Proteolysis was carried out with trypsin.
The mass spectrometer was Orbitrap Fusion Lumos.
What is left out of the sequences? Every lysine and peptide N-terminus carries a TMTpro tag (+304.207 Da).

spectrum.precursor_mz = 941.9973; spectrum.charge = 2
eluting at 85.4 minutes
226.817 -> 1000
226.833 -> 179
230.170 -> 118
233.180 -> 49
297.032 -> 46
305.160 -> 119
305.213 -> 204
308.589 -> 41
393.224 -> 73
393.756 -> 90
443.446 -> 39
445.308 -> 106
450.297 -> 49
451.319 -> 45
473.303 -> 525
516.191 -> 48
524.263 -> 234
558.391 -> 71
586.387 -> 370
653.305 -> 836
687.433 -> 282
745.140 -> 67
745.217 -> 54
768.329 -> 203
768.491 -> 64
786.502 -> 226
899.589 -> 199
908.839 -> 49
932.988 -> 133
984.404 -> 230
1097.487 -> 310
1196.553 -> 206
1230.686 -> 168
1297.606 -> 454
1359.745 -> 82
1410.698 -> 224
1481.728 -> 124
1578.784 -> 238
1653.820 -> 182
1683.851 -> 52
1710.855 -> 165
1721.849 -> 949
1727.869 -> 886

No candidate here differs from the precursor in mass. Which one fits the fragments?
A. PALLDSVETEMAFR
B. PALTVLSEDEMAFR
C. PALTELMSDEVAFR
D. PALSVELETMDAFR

Option B: PALTVLSEDEMAFR.

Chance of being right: 0.99
Peak annotations: y2-NH3+ 305.160, cleaved tag 305.213, y3+ 393.224, a2+ 445.308, b2+ 473.303, y4+ 524.263, a3+ 558.391, b3+ 586.387, y5+ 653.305, b4+ 687.433, y6+ 768.329, b5-H2O+ 768.491, b5+ 786.502, b6+ 899.589, precursor-H2O++ 932.988, y8+ 984.404, y9+ 1097.487, y10+ 1196.553, b9+ 1230.686, y11+ 1297.606, y12+ 1410.698, y13+ 1481.728